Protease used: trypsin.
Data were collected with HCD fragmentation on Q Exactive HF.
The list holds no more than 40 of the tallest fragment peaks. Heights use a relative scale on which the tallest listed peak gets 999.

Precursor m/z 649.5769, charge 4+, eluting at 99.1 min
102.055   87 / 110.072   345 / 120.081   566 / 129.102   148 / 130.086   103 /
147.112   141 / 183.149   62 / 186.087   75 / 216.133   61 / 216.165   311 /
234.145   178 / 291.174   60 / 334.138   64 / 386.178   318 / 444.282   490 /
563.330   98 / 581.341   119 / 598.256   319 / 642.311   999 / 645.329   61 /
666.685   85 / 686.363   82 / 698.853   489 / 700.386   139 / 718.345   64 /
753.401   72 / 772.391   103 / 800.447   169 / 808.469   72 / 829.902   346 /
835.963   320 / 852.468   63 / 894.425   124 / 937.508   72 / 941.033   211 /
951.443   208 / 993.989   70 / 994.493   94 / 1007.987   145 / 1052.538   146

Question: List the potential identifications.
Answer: NRDPDGRMLLDIFDENLHPLSK
Confidence: very strong
Lower-ranked matches: none

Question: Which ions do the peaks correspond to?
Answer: 102.055: imm. E, 110.072: imm. H, 120.081: imm. F, 129.102: y1-H2O, 130.086: y1-NH3, 147.112: y1, 216.133: y2-H2O, 234.145: y2, 291.174: y5²⁺, 386.178: b3, 444.282: y4, 563.330: y5-H2O, 581.341: y5, 598.256: b5, 642.311: b11²⁺, 645.329: prec-NH3⁴⁺, 666.685: y17³⁺, 698.853: b12²⁺, 772.391: b13²⁺, 808.469: y7, 829.902: b14²⁺, 894.425: b15²⁺, 937.508: y8, 951.443: b16²⁺, 1007.987: b17²⁺, 1052.538: y9

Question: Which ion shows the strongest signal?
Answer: The peak at m/z 642.311 is the ion b11²⁺, which here means the first 11 residues (NRDPDGRMLLD), charge 2+.

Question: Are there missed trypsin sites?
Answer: 2 found, after R2 and R7.

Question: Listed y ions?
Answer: y1, y2, y4, y5, y7, y8, y9 and y17.

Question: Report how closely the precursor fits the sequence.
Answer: The m/z calculates to 649.5801, so the error is -4.9 ppm.